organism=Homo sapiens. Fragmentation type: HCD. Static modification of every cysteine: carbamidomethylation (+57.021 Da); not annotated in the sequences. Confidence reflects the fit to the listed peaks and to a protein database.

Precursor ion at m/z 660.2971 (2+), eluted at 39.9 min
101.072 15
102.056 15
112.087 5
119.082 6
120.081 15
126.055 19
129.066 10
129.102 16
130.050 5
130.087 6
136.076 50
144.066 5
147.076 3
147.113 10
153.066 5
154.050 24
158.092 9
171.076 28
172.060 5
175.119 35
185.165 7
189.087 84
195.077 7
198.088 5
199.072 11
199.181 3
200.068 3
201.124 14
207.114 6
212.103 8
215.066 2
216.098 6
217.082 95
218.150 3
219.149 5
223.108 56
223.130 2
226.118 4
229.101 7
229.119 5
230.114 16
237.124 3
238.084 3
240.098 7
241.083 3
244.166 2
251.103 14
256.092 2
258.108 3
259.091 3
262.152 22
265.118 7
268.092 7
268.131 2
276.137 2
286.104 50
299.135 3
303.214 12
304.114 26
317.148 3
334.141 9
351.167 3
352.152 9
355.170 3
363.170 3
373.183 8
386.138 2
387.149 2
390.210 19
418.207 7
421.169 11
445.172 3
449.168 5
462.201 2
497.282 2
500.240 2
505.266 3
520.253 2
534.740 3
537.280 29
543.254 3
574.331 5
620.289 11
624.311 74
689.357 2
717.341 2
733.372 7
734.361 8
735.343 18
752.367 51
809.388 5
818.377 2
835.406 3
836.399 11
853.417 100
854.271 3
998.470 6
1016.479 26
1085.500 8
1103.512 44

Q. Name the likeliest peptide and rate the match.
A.
  SESYTQSFQSR [very strong]

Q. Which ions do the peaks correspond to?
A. y_7 at 853.417; b_2 at 217.082; a_2 at 189.087; y_5 at 624.311; internal SY-CO at 223.108; y_6 at 752.367; Y immonium at 136.076; b_3-H2O at 286.104; y_9 at 1103.512; y_1 at 175.119; y_4 at 537.280; y_8 at 1016.479; b_3 at 304.114; y_2 at 262.152; y_3 at 390.210; y_6-NH3 at 735.343; internal TQ at 230.114; E immonium at 102.056; Q immonium at 101.072; F immonium at 120.081; internal SY at 251.103; b_2-H2O at 199.072; y_7-NH3 at 836.399; y_1-NH3 at 158.092; internal SYT-H2O at 334.141; internal SYT at 352.152; internal TQ-H2O at 212.103; y_6-H2O at 734.361; y_3-NH3 at 373.183; y_9-H2O at 1085.500; internal YT at 265.118; y_7-H2O 2+ at 418.207; y_8-H2O at 998.470; internal QS at 216.098; b_4-H2O at 449.168; R-NH3 immonium at 112.087; internal QS-H2O at 198.088; internal TQS-H2O at 299.135; y_7-H2O at 835.406; internal YT-CO at 237.124; y_9-H2O 2+ at 543.254; internal QSF at 363.170; internal TQS at 317.148; internal FQ at 276.137; y_4-NH3 at 520.253

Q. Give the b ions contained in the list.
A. b2 and b3.